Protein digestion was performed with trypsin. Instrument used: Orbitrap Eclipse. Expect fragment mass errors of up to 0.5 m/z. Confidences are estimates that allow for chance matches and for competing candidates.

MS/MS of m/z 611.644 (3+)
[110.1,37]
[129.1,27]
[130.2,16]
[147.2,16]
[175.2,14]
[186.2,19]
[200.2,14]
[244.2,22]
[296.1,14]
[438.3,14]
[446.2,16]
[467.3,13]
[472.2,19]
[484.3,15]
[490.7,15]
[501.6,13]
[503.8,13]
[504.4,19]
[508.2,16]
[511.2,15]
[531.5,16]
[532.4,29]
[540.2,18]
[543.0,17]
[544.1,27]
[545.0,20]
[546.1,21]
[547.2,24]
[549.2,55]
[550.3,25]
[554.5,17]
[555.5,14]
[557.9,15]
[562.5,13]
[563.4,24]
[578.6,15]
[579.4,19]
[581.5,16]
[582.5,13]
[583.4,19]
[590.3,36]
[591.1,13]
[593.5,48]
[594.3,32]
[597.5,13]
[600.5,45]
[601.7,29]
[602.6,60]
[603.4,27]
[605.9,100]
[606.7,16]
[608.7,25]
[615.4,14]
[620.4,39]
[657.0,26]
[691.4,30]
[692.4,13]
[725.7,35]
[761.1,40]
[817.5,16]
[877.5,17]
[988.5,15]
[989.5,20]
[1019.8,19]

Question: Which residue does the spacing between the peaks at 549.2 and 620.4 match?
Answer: A gap of 71.2 fits alanine (A), residue mass 71.0.

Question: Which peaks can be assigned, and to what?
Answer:
175.2 → y1
549.2 → y5
620.4 → y6
691.4 → y7
472.2 → y9^2
600.5 → y11^2
657.0 → y12^2
725.7 → y13^2
761.1 → y14^2
817.5 → y15^2
200.2 → b2
446.2 → b8^2
503.8 → b9^2
603.4 → y6-17
296.1 → b3-17
605.9 → precursor-18^3
110.1 → imm. H
550.3 → y5 13C
692.4 → y7 13C

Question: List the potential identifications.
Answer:
#1 QAIAHIQENHAAGPGYR (confidence 99%)